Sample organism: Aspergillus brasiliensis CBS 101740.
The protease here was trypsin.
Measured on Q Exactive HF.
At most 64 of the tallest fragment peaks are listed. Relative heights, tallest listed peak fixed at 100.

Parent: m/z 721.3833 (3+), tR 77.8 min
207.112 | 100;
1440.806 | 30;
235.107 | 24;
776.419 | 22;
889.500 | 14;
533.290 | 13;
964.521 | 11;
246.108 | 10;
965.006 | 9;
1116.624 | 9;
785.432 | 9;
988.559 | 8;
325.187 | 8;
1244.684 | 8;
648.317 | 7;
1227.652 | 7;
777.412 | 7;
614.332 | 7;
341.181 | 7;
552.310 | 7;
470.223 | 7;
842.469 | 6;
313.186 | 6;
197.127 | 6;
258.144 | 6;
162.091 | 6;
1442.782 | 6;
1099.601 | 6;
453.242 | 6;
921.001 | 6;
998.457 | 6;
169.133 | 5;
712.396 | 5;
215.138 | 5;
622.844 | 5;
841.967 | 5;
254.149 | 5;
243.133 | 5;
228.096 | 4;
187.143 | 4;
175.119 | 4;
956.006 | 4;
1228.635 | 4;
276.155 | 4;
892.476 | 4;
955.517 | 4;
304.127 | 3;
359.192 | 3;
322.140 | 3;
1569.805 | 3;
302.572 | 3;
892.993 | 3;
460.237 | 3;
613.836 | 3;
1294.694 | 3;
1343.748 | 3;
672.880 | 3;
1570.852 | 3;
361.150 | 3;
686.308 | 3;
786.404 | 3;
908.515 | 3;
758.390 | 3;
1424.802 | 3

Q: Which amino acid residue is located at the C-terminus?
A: The residue is lysine (K).

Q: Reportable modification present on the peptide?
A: No.

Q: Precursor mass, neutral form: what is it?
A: M = (m/z − 1.00728) × 3 = 2161.128 Da.

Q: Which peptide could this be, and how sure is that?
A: SFSGTLEPVQQVLKDSGLEK
Probability: 99%
Other possibilities: none in contention

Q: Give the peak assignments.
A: 169.133 int. PV-CO, 187.143 int. TL-CO, 197.127 int. PV, 207.112 a(2), 215.138 int. TL, 228.096 int. SGT-H2O, 235.107 b(2), 243.133 int. LE, 246.108 int. SGT, 258.144 y(2)-H2O, 276.155 y(2), 304.127 b(3)-H2O, 322.140 b(3), 325.187 int. PVQ, 359.192 int. SGTL, 361.150 b(4)-H2O, 453.242 int. PVQQ, 533.290 y(5), 552.310 int. PVQQV, 613.836 y(11)-H2O++, 614.332 y(11)-NH3++, 622.844 y(11)++, 648.317 y(6), 712.396 y(13)-NH3++, 776.419 y(7), 785.432 y(14)++, 841.967 y(15)++, 842.469 y(15)++ M+1, 889.500 y(8), 921.001 y(17)++, 955.517 y(18)-H2O++, 956.006 y(18)-NH3++, 964.521 y(18)++, 988.559 y(9), 1099.601 y(10)-NH3, 1116.624 y(10), 1227.652 y(11)-NH3, 1244.684 y(11), 1343.748 y(12), 1440.806 y(13)